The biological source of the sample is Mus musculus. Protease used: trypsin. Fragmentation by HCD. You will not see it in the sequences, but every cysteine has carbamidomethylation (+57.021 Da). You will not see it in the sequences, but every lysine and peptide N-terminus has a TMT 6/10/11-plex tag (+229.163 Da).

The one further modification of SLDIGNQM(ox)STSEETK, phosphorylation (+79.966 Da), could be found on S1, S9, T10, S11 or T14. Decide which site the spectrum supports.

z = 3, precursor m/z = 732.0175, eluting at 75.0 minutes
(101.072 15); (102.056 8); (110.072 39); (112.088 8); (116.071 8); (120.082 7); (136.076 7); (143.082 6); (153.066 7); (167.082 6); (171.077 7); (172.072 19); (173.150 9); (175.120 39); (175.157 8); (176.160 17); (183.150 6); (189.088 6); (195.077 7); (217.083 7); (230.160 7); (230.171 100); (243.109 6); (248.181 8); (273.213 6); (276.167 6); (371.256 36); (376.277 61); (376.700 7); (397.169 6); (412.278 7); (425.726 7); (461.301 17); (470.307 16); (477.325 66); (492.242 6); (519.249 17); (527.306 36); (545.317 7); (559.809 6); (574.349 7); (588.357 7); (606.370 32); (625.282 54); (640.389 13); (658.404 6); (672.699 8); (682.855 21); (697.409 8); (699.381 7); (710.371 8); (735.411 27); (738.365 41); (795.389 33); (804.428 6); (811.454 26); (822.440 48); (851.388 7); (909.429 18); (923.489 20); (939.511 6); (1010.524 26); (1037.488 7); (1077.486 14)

Result: site S1, S(ph)LDIGNQM(ox)STSEETK. Evidence: b3 at 625.282, b4 at 738.365 and b5 at 795.389. Fits S1. Does not fit S9. A fit to b3 at 625.282, b4 at 738.365 and b5 at 795.389 is obtained with S1 and not with T10. On the basis of b3 at 625.282, b4 at 738.365 and y5 at 822.440, the site that fits is S1, not S11.

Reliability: 99%
Ion assignments: 376.277 = y1, 477.325 = y2, 606.370 = y3, 735.411 = y4, 822.440 = y5, 923.489 = y6, 1010.524 = y7, 397.169 = b1, 625.282 = b3, 738.365 = b4, 795.389 = b5, 909.429 = b6, 1037.488 = b7, 230.160 = y2-18^2, 588.357 = y3-18, 804.428 = y5-18, 412.278 = b2-98, 492.242 = b2-18, 527.306 = b3-98, 640.389 = b4-98, 697.409 = b5-98, 811.454 = b6-98, 939.511 = b7-98, 710.371 = a4, 171.077 = int. ST-18, 172.072 = int. GN, 189.088 = int. ST, 217.083 = int. SE, 243.109 = int. NQ, 101.072 = Imm-Q, 102.056 = Imm-E, 230.171 = cleaved tag